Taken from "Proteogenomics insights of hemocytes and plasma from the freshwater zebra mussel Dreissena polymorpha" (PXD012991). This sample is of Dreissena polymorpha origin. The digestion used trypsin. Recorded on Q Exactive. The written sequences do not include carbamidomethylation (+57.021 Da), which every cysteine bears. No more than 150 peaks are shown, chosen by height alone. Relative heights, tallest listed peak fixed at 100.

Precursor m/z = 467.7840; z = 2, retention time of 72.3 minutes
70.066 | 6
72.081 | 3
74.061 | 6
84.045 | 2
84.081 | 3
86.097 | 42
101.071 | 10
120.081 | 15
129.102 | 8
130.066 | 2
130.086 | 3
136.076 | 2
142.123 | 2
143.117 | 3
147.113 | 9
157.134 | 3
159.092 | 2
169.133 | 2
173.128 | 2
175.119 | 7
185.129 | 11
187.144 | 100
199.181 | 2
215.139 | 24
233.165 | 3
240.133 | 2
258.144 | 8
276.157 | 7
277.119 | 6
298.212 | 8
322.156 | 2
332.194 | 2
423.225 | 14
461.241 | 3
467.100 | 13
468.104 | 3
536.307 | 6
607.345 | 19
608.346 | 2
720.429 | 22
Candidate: TLIALFEK - 0.99
Modifications: none
Formula: C45H75N9O12
Monoisotopic mass: 933.5535 Da
Mass error: -0.1 ppm
Bonds covered: 6 of 7
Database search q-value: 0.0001
Order not fixed by the main ion series: T1-L2
Annotation: 74.061 = a1, 84.045 = imm(E-H2O), 84.081 = imm(K-NH3), 86.097 = imm(L/I), 120.081 = imm(F), 129.102 = y1-H2O, 130.086 = y1-NH3, 147.113 = y1, 157.134 = internal-IA-CO, 185.129 = internal-IA, 187.144 = a2, 215.139 = b2, 258.144 = y2-H2O, 276.157 = y2, 277.119 = internal-FE, 298.212 = internal-LIA, 423.225 = y3, 461.241 = internal-ALFE, 536.307 = y4, 607.345 = y5, 608.346 = y5 iso1, 720.429 = y6